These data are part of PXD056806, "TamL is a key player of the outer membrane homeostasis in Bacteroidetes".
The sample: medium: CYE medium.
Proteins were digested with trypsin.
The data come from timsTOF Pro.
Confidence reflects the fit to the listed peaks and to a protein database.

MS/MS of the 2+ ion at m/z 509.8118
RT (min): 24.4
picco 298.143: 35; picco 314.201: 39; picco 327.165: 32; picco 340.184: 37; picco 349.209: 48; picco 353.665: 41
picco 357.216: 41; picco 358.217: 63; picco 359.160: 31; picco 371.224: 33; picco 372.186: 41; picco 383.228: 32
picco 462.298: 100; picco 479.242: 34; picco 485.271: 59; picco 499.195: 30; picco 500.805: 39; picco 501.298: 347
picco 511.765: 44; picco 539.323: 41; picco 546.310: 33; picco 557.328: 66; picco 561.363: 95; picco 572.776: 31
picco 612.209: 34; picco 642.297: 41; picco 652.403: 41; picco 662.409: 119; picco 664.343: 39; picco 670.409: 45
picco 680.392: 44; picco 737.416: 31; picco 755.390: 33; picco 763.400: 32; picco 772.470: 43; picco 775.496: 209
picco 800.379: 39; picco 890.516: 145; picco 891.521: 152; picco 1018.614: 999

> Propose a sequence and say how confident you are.
KDLTVLTTK 99%

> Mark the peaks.
  340.18 b3-17
  349.21 y3
  357.22 b3
  462.30 y4
  500.81 precursor-18(2+)
  501.30 precursor-17(2+)
  539.32 b5-18
  557.33 b5
  561.36 y5
  652.40 b6-18
  662.41 y6
  670.41 b6
  775.50 y7
  890.52 y8
  891.52 y8 isotope
  1018.61 precursor

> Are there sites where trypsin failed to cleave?
1, after K1.

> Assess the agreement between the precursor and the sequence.
We calculate m/z 509.8108, so the error is +2.0 ppm.

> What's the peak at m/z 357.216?
You are looking at b3 at m/z 357.216, which corresponds to the first 3 residues (KDL), charge 1+.